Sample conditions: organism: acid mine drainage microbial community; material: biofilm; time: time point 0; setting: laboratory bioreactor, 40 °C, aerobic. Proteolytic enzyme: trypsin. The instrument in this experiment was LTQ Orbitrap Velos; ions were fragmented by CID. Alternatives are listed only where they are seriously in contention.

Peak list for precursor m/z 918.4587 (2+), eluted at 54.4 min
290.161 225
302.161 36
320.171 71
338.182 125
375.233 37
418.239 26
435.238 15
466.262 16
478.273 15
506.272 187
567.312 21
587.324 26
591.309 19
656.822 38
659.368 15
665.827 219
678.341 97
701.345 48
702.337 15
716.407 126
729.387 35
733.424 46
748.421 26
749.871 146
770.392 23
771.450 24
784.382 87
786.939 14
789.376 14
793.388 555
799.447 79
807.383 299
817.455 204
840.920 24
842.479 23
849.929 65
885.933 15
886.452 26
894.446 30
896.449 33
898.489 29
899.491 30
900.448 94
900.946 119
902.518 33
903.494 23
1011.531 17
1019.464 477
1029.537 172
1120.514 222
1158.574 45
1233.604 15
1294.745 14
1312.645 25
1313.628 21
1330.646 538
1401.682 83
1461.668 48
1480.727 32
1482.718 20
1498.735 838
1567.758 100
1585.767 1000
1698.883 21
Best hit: HISPAPLTPDESSELSR (99%)
Modified residues: none
Theoretical neutral mass: 1834.9061 Da
Intensity explained: 85%
Bond coverage: 12 of 16
Measured neutral mass: 1834.903 Da
Order not fixed by the main ion series: P9-D10, S13-E14, L15-R17
Fragment annotation:
320.171  b3-H2O
338.182  b3
375.233  y3
435.238  b4
478.273  a5
506.272  b5
591.309  y5
656.822  y12-H2O++
665.827  y12++
678.341  y6
701.345  y13++
716.407  b7
749.871  y14++
784.382  y15-H2O++
789.376  y7-H2O
793.388  y15++
799.447  b8-H2O
807.383  y7
817.455  b8
840.920  y16-H2O++
849.929  y16++
1011.531  b10-H2O
1019.464  y9
1029.537  b10
1120.514  y10
1158.574  b11
1233.604  y11
1312.645  y12-H2O
1313.628  y12-NH3
1330.646  y12
1401.682  y13
1480.727  y14-H2O
1498.735  y14
1567.758  y15-H2O
1585.767  y15